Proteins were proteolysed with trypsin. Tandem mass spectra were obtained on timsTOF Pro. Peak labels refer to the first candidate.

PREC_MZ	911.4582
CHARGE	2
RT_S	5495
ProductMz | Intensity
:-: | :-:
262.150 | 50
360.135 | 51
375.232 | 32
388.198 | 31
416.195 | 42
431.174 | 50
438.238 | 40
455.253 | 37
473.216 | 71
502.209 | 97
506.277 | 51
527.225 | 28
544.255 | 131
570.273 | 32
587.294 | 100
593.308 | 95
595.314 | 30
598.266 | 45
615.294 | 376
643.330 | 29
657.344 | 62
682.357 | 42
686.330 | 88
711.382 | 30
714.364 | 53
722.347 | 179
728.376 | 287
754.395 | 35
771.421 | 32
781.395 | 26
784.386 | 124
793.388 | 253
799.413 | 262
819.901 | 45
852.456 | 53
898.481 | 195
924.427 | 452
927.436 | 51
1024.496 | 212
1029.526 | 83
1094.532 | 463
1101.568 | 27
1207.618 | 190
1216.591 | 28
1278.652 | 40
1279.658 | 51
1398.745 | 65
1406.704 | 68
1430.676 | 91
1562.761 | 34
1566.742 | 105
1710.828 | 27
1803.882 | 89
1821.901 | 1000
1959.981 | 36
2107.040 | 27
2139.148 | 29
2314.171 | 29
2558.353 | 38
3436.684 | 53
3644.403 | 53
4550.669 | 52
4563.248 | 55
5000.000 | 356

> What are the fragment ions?
262.150: y2 +SR
375.232: y3 +L
506.277: y4 +M
593.308: y5 +S
722.347: y6 +E
793.388: y7 +A
924.427: y8 +M
1094.532: y10 +AV
1207.618: y11 +L
1278.652: y12 +A
1406.704: y13 +Q
1566.742: y14 +C(+57.02)
416.195: b4
544.255: b5 +Q
615.294: b6 +A
728.376: b7 +L
799.413: b8 +A
898.481: b9 +V
1029.526: b10 +M
527.225: b5-NH3
598.266: b6-NH3
781.395: b8-H2O
388.198: a4
587.294: a6
771.421: a8
1821.901: precursor
360.135: internal AC(+57.02)Q
431.174: internal AAC(+57.02)Q
473.216: internal C(+57.02)QAL
1279.658: y12 13C

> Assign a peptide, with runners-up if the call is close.
IAAC(+57.02)QALAVMAESMLSR, 99%